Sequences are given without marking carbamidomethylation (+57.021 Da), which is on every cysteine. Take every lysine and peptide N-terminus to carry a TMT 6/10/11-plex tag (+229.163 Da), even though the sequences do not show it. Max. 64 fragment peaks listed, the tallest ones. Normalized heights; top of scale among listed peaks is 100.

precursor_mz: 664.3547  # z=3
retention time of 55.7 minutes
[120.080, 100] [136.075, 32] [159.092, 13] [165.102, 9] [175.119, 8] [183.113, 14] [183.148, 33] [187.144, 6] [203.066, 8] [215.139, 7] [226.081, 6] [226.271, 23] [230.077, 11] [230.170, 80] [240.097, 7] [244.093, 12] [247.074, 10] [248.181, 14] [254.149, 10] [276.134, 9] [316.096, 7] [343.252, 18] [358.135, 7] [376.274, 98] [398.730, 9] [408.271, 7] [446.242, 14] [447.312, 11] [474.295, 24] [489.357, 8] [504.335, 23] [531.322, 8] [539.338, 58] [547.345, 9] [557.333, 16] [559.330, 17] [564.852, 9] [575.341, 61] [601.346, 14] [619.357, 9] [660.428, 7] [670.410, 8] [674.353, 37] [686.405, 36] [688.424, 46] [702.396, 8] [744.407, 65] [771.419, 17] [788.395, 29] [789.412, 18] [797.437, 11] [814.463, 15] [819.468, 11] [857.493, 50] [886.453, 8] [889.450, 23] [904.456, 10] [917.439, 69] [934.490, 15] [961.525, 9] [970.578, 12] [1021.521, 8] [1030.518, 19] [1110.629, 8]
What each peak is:
| m/z | ion |
|---|---|
| 376.274 | y1 +K |
| 539.338 | y2 +Y |
| 686.405 | y3 +F |
| 814.463 | y4 +Q |
| 961.525 | y5 +F |
| 446.242 | b2 +SE |
| 559.330 | b3 +I |
| 674.353 | b4 +D |
| 788.395 | b5 +N |
| 917.439 | b6 +E |
| 1030.518 | b7 +L |
| 797.437 | y4-NH3 |
| 120.080 | imm F |
| 136.075 | imm Y |
| 230.170 | intact tag |
Leading candidate: SEIDNELFQFYK (very high)
Modifications: only the fixed ones
Elemental formula: C87[13C]8H141N17[15N]2O27
Error: -1.5 ppm
Intensity explained: 45%
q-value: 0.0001
Organism: Homo sapiens
Residues whose order the peaks leave open: S1-E2

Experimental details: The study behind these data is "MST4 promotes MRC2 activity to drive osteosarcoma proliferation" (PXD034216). Source organism: Homo sapiens. The sample: strain: SaOS-2; material: osteosarcoma cells; tmt mix: MST4 overexpression and empty vector control, three replicates each. The digesting enzyme was trypsin. Spectra were recorded on Orbitrap Fusion using HCD fragmentation.